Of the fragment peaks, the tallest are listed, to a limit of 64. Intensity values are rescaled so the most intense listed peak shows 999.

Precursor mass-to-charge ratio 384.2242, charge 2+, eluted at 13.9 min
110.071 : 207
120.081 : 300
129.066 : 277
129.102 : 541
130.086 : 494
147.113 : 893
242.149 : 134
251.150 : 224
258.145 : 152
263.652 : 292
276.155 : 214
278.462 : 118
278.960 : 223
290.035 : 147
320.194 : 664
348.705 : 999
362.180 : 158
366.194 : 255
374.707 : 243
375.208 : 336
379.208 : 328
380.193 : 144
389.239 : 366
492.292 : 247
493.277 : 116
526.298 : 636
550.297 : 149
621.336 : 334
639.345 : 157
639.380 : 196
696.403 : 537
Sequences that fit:
1. AGLHLEK, confident, 99%
Elemental formula: C34H58N10O10
Calculated mass: 766.4337 Da
Precursor error: +0.1 ppm
Bond coverage: 6 of 6
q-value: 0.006
Neutral mass: 766.434 Da
Cleavage: one end was not made by the enzyme
Stretches of unproven order: none
Fragment matches: 147.113 = y1+ | 276.155 = y2+ | 389.239 = y3+ | 526.298 = y4+ | 263.652 = y4++ | 639.380 = y5+ | 320.194 = y5++ | 696.403 = y6+ | 348.705 = y6++ | 129.066 = b2+ | 242.149 = b3+ | 379.208 = b4+ | 492.292 = b5+ | 621.336 = b6+ | 129.102 = y1-H2O+ | 130.086 = y1-NH3+ | 258.145 = y2-H2O+ | 251.150 = LH internal | 362.180 = HLE-H2O internal | 380.193 = HLE internal | 493.277 = LHLE internal | 110.071 = Imm-H

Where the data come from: Proteins were cut into peptides with trypsin. Spectrometer: Orbitrap Astral.